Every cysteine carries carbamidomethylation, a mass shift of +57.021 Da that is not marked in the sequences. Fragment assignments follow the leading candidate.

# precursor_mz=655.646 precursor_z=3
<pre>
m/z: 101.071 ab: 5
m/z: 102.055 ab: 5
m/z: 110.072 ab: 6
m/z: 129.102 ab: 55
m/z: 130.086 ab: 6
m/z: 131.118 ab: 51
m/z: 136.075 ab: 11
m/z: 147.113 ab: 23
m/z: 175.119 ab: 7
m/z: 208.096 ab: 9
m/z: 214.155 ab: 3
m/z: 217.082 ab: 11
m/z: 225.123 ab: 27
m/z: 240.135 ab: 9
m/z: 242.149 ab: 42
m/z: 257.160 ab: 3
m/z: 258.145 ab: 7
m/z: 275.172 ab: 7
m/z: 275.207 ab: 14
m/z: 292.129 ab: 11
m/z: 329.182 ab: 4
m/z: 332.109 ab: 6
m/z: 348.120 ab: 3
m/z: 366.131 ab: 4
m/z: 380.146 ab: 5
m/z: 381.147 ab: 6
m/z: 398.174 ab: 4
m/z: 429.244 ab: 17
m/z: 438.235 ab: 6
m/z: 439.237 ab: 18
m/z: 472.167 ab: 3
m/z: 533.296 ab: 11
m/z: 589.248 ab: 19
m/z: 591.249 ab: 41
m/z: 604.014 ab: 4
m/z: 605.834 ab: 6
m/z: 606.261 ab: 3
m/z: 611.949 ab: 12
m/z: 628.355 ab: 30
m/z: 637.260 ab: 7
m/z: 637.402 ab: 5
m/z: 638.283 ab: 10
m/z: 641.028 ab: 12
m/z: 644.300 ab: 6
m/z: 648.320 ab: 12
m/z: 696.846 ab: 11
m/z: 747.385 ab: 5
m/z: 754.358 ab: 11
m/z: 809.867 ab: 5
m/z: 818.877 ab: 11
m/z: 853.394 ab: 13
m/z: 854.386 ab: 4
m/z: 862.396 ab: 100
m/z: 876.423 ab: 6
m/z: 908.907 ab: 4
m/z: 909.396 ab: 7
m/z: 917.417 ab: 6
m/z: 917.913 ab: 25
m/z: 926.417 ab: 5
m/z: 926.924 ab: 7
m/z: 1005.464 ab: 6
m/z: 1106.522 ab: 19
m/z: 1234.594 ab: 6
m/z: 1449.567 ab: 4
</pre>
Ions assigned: 147.113 [y1], 275.207 [y2], 533.296 [y4], 648.320 [y5], 747.385 [y6], 876.423 [y7], 1005.464 [y8], 1106.522 [y9], 696.846 [y12²⁺], 754.358 [y13²⁺], 818.877 [y14²⁺], 862.396 [y15²⁺], 926.417 [y16²⁺], 242.149 [b2], 329.182 [b3], 129.102 [y1-H2O], 130.086 [y1-NH3], 258.145 [y4-H2O²⁺], 809.867 [y14-H2O²⁺], 853.394 [y15-H2O²⁺], 917.417 [y16-H2O²⁺], 917.913 [y16-NH3²⁺], 225.123 [b2-NH3], 214.155 [a2], 217.082 [internal-SE], 332.109 [internal-SED], 101.071 [imm. Q], 102.055 [imm. E], 926.924 [y16²⁺+i]
Likeliest peptide: LQSEDSAKTEEVDEEKK (confident)
Chemical formula: C80H133N21O36
Calculated monoisotopic mass: 1963.9222 Da
Bonds covered: 13 of 16
Observed mass: 1963.916 Da

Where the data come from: Biological source: Homo sapiens. Experimental condition: material: cell line; strain: TYKNUCP. Proteolysis: trypsin. Peptide fragmentation: HCD.